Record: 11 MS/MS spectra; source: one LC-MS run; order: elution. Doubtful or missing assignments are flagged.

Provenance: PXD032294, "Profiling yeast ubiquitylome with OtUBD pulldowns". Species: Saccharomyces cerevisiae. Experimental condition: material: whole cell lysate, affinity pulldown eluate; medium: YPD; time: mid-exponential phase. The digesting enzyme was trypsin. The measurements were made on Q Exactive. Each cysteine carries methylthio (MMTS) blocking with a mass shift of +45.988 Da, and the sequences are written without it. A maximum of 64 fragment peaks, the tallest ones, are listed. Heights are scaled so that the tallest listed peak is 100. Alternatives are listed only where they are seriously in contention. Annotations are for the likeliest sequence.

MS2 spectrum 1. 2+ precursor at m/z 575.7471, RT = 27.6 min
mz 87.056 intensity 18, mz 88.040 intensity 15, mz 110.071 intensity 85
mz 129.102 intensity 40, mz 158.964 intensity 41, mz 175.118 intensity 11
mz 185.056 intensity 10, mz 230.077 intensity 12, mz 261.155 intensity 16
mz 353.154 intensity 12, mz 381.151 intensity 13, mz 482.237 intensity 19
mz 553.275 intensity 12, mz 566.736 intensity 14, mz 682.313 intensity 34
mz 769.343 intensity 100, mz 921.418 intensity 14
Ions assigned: [(261.155, "y2"), (921.418, "y8"), (230.077, "b2"), (129.102, "y1-H2O"), (87.056, "a1"), (566.736, "prec-H2O^2"), (88.040, "imm. D")]
Best candidate: NDTEDDSINK
Match confidence: tentative

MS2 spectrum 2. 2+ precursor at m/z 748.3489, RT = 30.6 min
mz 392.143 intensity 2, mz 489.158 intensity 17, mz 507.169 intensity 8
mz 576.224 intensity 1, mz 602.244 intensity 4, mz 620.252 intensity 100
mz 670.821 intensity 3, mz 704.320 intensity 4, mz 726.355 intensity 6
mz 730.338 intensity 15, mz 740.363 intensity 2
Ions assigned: -
Best candidate: unknown

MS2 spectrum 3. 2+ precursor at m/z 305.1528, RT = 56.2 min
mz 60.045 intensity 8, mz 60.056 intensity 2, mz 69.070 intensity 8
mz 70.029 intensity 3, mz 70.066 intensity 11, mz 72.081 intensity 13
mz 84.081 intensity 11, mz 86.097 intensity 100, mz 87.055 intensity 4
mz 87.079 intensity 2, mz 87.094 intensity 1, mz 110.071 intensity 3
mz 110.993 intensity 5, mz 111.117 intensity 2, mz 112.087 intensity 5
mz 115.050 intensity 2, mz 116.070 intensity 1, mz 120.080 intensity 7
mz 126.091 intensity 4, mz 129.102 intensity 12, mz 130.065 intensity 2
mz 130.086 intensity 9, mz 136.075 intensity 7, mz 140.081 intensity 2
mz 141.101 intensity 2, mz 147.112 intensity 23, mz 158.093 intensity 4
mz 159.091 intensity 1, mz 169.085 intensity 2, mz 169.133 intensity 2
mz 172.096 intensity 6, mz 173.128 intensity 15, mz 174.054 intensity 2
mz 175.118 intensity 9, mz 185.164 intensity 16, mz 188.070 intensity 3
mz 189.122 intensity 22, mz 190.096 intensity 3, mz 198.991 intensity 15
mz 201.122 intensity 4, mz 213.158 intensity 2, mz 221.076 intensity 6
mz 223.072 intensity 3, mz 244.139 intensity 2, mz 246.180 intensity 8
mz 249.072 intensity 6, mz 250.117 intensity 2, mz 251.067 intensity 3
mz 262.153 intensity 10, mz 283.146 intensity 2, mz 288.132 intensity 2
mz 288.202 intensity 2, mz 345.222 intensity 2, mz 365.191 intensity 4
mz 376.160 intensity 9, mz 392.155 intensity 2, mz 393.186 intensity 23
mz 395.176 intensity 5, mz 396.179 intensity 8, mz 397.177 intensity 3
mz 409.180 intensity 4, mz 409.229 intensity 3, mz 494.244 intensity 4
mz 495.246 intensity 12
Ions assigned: -
Best candidate: no peptide assigned

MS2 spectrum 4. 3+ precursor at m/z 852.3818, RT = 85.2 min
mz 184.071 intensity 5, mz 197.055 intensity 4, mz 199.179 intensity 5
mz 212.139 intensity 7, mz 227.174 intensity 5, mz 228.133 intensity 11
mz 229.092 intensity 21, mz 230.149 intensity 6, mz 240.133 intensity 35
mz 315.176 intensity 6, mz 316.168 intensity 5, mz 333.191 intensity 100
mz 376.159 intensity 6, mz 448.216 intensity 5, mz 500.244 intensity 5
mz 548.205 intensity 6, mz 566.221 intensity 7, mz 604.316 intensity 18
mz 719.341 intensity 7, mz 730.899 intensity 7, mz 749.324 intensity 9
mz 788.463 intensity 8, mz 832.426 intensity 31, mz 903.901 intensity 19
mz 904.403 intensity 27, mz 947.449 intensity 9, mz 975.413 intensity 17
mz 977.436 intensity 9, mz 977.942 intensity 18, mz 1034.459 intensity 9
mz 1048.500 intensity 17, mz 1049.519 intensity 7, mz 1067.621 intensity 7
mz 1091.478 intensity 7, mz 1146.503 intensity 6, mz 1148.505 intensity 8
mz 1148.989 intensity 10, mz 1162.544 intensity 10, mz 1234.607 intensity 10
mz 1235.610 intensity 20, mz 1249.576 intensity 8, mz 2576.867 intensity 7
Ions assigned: -
Best candidate: unassigned

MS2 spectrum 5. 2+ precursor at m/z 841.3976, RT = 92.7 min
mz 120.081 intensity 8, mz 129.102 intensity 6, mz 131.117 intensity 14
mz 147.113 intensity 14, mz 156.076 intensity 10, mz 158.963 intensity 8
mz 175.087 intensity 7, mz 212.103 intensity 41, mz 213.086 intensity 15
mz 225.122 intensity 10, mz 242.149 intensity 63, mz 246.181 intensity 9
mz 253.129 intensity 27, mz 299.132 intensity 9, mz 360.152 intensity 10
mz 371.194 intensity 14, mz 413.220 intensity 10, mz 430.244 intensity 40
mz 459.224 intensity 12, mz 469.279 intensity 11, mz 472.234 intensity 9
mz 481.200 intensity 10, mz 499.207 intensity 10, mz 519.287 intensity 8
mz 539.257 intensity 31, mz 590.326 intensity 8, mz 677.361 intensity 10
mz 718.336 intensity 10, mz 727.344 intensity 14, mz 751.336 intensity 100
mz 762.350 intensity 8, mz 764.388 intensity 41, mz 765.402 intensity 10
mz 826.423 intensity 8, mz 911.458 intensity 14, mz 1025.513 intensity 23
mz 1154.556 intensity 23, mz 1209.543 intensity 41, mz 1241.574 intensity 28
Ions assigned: -
Best candidate: not identified

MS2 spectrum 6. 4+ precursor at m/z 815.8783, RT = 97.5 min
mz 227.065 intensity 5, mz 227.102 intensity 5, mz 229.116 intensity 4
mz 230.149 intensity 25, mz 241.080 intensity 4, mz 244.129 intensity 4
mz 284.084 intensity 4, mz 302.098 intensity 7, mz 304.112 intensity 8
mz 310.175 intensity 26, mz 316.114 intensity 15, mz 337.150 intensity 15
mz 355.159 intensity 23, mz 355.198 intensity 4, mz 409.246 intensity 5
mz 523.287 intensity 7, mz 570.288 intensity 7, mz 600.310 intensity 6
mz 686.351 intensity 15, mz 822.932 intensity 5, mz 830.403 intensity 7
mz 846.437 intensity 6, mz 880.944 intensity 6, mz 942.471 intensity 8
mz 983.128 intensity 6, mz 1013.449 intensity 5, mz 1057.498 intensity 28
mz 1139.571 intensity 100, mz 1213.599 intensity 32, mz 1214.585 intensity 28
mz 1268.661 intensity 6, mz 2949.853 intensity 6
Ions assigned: -
Best candidate: unidentified

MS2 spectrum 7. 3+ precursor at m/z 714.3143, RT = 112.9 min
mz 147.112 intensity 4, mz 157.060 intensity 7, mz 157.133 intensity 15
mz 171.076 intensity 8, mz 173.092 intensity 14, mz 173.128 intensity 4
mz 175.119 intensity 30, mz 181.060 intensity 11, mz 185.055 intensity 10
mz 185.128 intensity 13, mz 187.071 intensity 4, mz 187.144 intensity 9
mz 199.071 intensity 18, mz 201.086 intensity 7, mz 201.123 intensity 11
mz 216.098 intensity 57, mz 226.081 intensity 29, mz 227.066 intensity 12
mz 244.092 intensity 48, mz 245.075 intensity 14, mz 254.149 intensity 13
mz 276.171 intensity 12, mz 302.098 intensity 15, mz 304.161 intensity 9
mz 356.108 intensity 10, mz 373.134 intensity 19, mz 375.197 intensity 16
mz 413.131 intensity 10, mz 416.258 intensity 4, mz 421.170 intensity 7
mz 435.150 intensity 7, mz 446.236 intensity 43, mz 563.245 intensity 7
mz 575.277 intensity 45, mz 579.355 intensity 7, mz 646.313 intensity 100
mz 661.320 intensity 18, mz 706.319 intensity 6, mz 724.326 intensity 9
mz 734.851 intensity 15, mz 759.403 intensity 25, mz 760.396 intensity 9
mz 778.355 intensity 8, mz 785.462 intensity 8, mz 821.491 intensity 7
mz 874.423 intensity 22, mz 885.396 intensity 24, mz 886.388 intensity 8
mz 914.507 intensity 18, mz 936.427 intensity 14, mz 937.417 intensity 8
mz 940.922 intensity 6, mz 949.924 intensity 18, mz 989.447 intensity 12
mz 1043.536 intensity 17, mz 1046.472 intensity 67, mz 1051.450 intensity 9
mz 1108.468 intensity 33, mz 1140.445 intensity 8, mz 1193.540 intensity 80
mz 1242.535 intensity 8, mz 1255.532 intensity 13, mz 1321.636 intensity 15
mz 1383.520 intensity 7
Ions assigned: -
Best candidate: no peptide assigned

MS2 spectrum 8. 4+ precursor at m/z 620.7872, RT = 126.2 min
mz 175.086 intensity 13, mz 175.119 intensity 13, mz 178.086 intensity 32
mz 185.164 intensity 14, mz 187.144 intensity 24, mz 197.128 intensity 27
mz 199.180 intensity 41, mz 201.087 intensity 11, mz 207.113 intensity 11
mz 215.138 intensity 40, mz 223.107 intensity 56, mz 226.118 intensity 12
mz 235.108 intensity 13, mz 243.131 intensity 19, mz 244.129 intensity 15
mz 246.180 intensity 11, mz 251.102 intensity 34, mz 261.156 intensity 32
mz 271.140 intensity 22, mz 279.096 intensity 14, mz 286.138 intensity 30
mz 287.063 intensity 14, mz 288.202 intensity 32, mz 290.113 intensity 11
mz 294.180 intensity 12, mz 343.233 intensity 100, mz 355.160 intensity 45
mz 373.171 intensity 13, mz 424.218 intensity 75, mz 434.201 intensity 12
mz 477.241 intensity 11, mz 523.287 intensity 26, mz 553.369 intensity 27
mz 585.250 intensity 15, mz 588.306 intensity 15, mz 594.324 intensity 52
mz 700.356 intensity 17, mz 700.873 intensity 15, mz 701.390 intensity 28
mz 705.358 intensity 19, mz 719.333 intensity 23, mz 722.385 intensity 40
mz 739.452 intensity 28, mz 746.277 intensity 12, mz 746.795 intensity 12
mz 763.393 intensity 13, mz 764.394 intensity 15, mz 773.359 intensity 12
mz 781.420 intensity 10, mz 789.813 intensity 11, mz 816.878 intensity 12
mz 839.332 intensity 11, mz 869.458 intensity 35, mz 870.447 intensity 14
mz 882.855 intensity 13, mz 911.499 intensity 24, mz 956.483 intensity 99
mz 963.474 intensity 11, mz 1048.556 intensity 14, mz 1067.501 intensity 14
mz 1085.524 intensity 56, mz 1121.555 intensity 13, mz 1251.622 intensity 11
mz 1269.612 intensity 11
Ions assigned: -
Best candidate: no confident match

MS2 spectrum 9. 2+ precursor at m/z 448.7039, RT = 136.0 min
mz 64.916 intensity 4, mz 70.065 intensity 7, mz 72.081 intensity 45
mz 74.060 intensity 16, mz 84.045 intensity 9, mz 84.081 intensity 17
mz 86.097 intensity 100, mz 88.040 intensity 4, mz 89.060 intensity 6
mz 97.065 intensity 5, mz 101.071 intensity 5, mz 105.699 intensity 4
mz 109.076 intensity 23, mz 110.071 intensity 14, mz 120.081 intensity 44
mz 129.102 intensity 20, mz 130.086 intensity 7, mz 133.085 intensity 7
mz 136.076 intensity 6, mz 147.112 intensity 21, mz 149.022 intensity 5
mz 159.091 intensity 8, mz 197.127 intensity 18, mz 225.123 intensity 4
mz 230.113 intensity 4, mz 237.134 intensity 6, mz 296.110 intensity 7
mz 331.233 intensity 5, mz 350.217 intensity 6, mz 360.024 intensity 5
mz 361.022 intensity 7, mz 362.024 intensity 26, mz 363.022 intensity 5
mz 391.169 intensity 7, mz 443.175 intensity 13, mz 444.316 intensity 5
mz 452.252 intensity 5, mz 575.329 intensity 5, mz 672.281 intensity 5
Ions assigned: [(147.112, "y1"), (296.110, "y2"), (443.175, "y3"), (672.281, "y5"), (225.123, "b2"), (129.102, "y1-H2O"), (130.086, "y1-NH3"), (84.045, "a1"), (197.127, "a2"), (230.113, "int. TQ"), (74.060, "imm. T"), (84.081, "imm. K-NH3"), (86.097, "imm. L/I"), (101.071, "imm. Q"), (120.081, "imm. F")]
Best candidate: [Gln->pyro-Glu]-QLTQFCK
Match confidence: tentative

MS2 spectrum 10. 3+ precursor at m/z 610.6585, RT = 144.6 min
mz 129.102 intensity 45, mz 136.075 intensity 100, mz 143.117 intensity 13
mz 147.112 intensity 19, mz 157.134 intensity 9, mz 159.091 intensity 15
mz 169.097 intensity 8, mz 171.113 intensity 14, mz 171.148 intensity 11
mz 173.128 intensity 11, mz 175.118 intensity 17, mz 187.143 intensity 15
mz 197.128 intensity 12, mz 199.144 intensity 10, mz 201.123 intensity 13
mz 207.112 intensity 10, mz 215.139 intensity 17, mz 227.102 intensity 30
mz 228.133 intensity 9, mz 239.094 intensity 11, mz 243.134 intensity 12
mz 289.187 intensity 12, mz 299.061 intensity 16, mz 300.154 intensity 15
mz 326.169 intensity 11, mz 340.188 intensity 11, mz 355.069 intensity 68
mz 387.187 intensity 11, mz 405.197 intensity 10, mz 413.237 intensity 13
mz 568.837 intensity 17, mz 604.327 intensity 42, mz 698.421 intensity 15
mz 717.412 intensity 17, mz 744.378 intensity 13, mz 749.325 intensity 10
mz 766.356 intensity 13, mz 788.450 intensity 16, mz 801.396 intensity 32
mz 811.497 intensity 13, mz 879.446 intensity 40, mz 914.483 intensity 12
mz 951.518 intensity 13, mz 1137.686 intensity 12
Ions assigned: [(147.112, "y1"), (289.187, "y3"), (604.327, "y6"), (717.412, "y7"), (788.450, "y8"), (951.518, "y9"), (766.356, "b7"), (879.446, "b8"), (129.102, "y1-H2O"), (201.123, "y2-NH3"), (749.325, "b7-NH3"), (300.154, "int. ALD"), (387.187, "int. ALDS"), (136.075, "imm. Y"), (159.091, "imm. W")]
Best candidate: SAIHNWGLYALDSIAAK
Match confidence: fairly confident
Modified residues: none | Protein match: Histone-lysine N-methyltransferase, H3 lysine-4 specific (SET1, P38827) | Taxon: Saccharomyces cerevisiae

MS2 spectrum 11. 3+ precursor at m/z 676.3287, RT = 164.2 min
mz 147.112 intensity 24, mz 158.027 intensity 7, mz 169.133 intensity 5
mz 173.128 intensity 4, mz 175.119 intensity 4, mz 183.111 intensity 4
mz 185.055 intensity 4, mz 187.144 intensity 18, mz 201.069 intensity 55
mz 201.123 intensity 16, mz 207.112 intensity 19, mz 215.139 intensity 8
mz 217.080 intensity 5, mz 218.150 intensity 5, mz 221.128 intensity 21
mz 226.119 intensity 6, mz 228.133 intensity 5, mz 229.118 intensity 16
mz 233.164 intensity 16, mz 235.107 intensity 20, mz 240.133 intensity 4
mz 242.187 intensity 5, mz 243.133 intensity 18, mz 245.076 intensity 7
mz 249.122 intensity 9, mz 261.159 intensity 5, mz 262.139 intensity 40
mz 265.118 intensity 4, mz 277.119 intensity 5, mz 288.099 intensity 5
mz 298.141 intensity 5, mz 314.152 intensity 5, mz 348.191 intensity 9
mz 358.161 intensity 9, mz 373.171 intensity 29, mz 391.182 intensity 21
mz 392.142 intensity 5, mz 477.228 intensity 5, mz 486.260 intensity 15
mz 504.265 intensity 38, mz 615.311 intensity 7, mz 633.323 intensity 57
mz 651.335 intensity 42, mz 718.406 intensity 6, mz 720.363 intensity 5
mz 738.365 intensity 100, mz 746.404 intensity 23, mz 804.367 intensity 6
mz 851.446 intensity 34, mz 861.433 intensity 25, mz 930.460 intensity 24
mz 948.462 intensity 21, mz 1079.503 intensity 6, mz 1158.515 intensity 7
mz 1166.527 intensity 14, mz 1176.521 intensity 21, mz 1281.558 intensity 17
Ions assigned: -
Best candidate: not identified